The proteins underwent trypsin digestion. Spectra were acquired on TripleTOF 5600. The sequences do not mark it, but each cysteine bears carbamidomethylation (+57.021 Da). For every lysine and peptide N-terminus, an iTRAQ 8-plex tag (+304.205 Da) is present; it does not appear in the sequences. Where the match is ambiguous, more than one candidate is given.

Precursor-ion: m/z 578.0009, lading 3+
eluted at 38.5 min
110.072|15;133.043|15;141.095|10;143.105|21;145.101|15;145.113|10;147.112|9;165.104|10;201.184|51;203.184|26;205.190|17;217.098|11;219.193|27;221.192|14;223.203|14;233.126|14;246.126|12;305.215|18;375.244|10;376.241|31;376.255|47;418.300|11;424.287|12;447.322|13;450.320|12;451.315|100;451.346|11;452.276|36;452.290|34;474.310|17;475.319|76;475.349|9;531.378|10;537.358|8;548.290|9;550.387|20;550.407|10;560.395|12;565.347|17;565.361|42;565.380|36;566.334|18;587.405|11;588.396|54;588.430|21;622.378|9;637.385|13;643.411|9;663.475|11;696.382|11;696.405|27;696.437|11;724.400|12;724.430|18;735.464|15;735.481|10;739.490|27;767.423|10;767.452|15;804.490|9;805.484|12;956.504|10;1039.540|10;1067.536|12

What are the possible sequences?
AVIFCLSADK
P(correct): 0.99

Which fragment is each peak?
451.315 y1
475.319 b2
588.396 b3
376.255 b1
566.334 y2
133.043 C(cam) immonium
735.464 b4
447.322 a2
637.385 y3
724.400 y4
560.395 a3

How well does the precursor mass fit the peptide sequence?
The theoretical m/z is 578.0023, which gives an error of -2.4 ppm.

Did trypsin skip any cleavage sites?
No missed sites.

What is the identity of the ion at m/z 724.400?
That's y4 at m/z 724.400, in other words the last 4 residues (SADK), charge 1+.